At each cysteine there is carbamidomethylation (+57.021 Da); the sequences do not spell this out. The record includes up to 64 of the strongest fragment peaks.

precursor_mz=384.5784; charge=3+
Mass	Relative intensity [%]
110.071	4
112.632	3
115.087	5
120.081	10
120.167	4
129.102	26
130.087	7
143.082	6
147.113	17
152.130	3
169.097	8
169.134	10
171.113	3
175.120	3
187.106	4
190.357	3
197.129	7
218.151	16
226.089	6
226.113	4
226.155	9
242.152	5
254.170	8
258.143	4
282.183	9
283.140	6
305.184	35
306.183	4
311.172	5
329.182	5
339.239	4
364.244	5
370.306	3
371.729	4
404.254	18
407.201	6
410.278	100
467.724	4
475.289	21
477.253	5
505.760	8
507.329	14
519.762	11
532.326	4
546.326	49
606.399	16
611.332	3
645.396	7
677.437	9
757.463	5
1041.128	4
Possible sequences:
  KPAIPVAAVSAK	near certain
Modified residues: none
Theoretical neutral mass: 1150.7074 Da
Mass error: +5.2 ppm
Bond coverage: 9 of 11
Species: Pogona vitticeps
Order taken from the database: K1-P2, A3-I4
Labelled peaks: b_4 = 410.278 | y_6 = 546.326 | y_3 = 305.184 | y_1-H2O = 129.102 | y_5 = 475.289 | y_4 = 404.254 | y_1 = 147.113 | y_2 = 218.151 | b_6 = 606.399 | b_5 = 507.329 | b_7 = 677.437 | int. PAI = 282.183 | b_2 = 226.155 | int. PA = 169.097 | b_5^2 = 254.170 | b_4-NH3^2 = 197.129 | y_1-NH3 = 130.087 | y_7 = 645.396 | int. AA = 143.082 | int. AA-CO = 115.087 | int. AAVS = 329.182 | int. VAA = 242.152 | int. AVS = 258.143 | y_8^2 = 371.729 | int. VA = 171.113

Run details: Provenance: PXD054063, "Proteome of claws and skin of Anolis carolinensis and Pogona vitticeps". The study's record names Anolis carolinensis and Pogona vitticeps. Sample conditions: material: back skin. enzyme=trypsin. Acquisition: HCD on Orbitrap Exploris 480.